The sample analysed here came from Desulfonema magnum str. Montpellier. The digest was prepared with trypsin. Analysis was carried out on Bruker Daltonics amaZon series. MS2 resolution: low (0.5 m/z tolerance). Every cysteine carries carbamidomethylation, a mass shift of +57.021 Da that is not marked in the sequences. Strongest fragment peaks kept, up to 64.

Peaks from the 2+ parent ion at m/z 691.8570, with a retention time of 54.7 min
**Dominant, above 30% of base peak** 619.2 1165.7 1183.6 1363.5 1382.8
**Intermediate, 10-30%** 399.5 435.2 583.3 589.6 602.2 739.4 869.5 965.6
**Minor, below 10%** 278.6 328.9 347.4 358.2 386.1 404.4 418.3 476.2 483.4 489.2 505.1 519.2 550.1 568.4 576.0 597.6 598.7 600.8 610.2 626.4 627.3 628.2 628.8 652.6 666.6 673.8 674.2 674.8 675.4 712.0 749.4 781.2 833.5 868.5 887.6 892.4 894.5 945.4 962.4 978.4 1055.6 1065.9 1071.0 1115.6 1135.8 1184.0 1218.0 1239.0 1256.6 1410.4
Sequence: AKWEEHLAAEAK
Confidence: high
Calculated mass: 1381.6990 Da; Share of listed intensity explained: 41%; Bond coverage: 10 of 11; Protein: DUF4242 (dnm_073450, A0A975BTC4); Location: 87-98; Precursor neutral mass: 1381.699 Da; Cleavage: one end was not made by the enzyme; Stretches of unproven order: A1-K2
Identified fragments:
  347.4 y3
  358.2 a3
  386.1 b3
  418.3 y4
  435.2 y8++
  489.2 y5
  519.2 b9++
  583.3 b10++ or y10-H2O++
  602.2 y6
  619.2 b11++
  626.4 b5-H2O
  739.4 y7
  781.2 b6
  868.5 y8
  894.5 b7
  965.6 b8
  1165.7 b10
  1183.6 y10